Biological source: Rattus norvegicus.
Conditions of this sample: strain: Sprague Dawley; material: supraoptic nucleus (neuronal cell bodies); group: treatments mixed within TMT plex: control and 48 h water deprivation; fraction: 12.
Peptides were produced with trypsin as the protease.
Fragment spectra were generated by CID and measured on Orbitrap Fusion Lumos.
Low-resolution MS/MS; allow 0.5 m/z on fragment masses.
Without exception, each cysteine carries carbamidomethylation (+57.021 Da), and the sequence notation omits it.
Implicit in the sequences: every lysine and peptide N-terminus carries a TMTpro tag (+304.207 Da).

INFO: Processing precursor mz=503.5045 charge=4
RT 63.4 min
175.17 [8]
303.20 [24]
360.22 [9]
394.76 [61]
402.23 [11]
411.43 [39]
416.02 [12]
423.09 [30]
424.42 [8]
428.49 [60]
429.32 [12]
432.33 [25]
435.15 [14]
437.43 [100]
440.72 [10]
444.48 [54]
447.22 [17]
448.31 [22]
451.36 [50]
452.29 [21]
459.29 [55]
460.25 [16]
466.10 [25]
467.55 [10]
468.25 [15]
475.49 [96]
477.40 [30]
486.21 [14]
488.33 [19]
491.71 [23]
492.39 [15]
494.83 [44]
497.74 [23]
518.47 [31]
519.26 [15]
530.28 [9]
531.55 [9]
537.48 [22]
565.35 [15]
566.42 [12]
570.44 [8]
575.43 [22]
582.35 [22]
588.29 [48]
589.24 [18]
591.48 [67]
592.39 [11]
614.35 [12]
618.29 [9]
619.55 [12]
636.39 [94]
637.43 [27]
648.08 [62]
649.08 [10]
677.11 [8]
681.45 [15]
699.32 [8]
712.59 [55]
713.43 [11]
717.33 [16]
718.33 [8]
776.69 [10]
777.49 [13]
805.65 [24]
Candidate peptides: {"SHDVHWDIEEGVQR": "confident, 99%"}
Precursor error: +0.4 ppm
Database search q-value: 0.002
Protein's organism: Rattus norvegicus
Order taken from the database: S1-H5, W6-D7
Matched peaks: 175.17 = y1 +R, 303.20 = y2 +Q, 402.23 = y3 +V, 459.29 = y4 +G, 588.29 = y5 +E, 717.33 = y6 +E, 416.02 = y7++ +I, 440.72 = b5++, 591.48 = b7++ +WD, 394.76 = b7+++, 648.08 = b8++ +I, 712.59 = b9++ +E, 475.49 = b9+++, 518.47 = b10+++ +E, 805.65 = b11++ +G, 699.32 = y6-H2O, 460.25 = y4 isotope, 589.24 = y5 isotope, 718.33 = y6 isotope